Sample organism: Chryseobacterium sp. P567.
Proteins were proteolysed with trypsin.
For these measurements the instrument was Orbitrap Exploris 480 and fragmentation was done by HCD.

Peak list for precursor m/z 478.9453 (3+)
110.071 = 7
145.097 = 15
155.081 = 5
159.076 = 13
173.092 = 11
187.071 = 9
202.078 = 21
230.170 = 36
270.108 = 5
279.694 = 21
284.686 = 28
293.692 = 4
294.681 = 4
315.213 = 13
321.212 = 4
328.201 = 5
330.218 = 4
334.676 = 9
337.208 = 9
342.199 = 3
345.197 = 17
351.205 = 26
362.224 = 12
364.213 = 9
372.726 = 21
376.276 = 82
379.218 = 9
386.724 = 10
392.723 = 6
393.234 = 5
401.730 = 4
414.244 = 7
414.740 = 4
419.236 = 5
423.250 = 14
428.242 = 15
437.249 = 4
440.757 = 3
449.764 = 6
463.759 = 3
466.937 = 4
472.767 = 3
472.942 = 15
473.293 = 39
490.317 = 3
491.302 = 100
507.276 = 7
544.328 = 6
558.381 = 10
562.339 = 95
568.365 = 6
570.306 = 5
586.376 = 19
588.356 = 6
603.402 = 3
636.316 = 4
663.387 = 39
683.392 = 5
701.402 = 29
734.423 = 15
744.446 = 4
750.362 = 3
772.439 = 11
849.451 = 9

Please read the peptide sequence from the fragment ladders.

The neutral mass of the precursor (m/z 478.9453, 3+) is 1433.814 Da.

For the y series, read from the C-terminus and start from water plus a proton (19.018):
y1 376.276: +357.258 = K(+229.16)
y2 491.302: +115.026 = D
y3 562.339: +71.037 = A
y4 663.387: +101.048 = T
y5 734.423: +71.036 = A
y6 849.451: +115.028 = D
From the end of the y ladder to the whole peptide (MH+): 585.37 = unidentified residues

Take a proton (1.007) as the start and read the b series from the N-terminus:
b2 473.293: +472.286 = perhaps D + K(+229.16) (order unknown)
b3 586.376: +113.083 = L/I
b4 701.402: +115.026 = D
b5 772.439: +71.037 = A

Result: [gap 472.286]LDATADK[+229.1629], incomplete where a mass is shown. L = Leu or Ile.

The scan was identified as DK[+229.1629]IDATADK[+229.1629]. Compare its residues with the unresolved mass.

DK[+229.1629] weighs 472.285, for the gap of 472.286.
The peptide's calculated mass is 1433.813 Da.

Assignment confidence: confident
Fragment assignments: int. AT-CO at 145.097; int. AT-H2O at 155.081; int. DA-CO at 159.076; int. AT at 173.092; int. DA at 187.071; tag ion at 230.170; b3-H2O++ at 284.686; b3++ at 293.692; b4-H2O++ at 342.199; b4++ at 351.205; y1 at 376.276; b5++ at 386.724; b6-H2O++ at 428.242; b6++ at 437.249; b7-H2O++ at 463.759; b7++ at 472.767; precursor-H2O+++ at 472.942; b2 at 473.293; y2 at 491.302; y3-H2O at 544.328; a3 at 558.381; y3 at 562.339; b3-H2O at 568.365; b3 at 586.376; y4 at 663.387; b4-H2O at 683.392; b4 at 701.402; y5 at 734.423; a5 at 744.446; b5 at 772.439; y6 at 849.451